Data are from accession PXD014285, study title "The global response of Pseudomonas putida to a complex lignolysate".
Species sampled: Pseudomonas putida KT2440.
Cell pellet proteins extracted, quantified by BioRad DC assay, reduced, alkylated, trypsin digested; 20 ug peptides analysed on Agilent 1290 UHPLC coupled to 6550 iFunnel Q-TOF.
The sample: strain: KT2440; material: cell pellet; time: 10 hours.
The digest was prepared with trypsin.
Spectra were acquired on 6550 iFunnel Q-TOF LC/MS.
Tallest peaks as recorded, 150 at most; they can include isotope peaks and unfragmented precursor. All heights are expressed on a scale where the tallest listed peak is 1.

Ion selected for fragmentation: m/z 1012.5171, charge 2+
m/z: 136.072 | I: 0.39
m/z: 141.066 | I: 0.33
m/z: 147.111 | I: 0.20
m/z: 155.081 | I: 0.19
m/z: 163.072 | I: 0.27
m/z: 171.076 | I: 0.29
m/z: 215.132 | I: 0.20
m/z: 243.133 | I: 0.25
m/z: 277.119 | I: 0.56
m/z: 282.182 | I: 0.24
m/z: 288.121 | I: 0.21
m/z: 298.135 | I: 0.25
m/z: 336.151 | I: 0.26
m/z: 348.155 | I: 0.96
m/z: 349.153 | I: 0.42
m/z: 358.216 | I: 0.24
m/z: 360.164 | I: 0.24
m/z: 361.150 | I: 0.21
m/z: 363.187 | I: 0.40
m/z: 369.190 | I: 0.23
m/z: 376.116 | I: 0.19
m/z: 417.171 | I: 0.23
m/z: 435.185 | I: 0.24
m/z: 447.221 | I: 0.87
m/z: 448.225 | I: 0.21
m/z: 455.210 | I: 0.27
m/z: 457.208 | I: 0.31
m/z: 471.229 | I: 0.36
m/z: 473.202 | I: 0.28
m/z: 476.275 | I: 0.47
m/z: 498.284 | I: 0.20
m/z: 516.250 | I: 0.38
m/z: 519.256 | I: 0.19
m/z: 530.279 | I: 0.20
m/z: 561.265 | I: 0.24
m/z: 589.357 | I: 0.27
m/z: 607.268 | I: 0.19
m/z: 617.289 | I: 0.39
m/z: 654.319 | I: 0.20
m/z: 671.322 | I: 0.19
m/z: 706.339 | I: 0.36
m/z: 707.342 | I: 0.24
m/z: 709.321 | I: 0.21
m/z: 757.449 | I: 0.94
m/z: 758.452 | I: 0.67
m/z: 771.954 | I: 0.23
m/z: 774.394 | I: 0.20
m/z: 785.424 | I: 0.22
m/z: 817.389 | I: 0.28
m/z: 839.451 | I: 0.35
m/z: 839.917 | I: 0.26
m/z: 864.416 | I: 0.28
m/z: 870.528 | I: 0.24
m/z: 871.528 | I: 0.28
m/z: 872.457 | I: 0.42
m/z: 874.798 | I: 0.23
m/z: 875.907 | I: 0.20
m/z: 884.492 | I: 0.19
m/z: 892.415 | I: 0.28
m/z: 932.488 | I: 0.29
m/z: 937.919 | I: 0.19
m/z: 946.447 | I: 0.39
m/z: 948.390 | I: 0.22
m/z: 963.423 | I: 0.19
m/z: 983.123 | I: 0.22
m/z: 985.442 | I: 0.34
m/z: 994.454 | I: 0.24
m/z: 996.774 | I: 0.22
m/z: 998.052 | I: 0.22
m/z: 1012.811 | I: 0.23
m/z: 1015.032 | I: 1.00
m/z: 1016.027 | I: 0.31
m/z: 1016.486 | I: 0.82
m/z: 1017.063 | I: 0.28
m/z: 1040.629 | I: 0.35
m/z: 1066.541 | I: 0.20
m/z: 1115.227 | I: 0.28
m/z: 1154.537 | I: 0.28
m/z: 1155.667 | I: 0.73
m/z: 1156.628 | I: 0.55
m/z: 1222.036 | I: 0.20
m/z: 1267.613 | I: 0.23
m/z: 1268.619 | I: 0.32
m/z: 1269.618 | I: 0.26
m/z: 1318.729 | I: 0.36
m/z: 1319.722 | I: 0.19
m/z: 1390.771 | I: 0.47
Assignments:
* 348.16 = b_3
* 757.45 = y_7
* 447.22 = b_4
* 1155.67 = y_11
* 758.45 = y_7 isotope
* 277.12 = b_2
* 476.28 = y_4
* 363.19 = y_3
* 617.29 = b_6-H2O
* 516.25 = b_5-H2O
* 706.34 = b_7
* 1318.73 = y_12
* 1040.63 = y_10
* 1268.62 = b_12 isotope
* 1154.54 = b_11
* 589.36 = y_5
* 1269.62 = b_12 2nd isotope
* 282.18 = internal IPA
* 707.34 = b_7 isotope
* 870.53 = y_8
* 1267.61 = b_12
* 448.23 = b_4 isotope
* 147.11 = y_1
* 1319.72 = y_12 isotope
Shortlist:
#1 FEAVSTAYDGIIPALLTDK (90%)
PTMs: none
Elemental formula: C93H146N20O30
Calculated monoisotopic mass: 2023.0514 Da
Error: -15.7 ppm
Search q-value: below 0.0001
From protein: Amino acid ABC transporter, periplasmic amino acid-binding protein (PP_5024, Q88D05)
Protein positions: 75-93
Organism: Pseudomonas putida
Measured neutral mass: 2023.020 Da